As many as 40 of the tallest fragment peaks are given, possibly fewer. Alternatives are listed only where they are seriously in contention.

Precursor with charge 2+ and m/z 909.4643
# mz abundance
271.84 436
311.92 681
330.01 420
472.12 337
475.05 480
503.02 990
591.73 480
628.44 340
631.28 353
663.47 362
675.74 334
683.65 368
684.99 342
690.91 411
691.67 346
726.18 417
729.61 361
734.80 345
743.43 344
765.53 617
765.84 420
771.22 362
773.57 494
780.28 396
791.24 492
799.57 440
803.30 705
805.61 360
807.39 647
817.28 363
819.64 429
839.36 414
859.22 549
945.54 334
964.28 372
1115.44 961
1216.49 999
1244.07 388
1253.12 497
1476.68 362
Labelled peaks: 503.02 is b4; 684.99 is b6-H2O; 780.28 is y15++; 945.54 is y9; 1115.44 is y11; 1216.49 is y12
Proposed peptide: (pyro)-QM(ox)DEVTGLSTLVVIDAK (probable, 90%)
Precursor error: +0.7 ppm
Explained intensity: 21%
Measured neutral mass: 1816.914 Da

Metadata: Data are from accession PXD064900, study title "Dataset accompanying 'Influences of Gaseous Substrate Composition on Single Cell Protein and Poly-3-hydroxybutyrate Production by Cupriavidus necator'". In terms of species, the sample is from Cupriavidus necator H16. Experimental condition: strain: H16 (ATCC 17699); material: cell pellet; medium: defined minimal medium DSM 55 modified. The sample was digested using trypsin. The experiment used Orbitrap Fusion Lumos as its mass spectrometer. Low-resolution MS/MS; allow 0.5 m/z on fragment masses.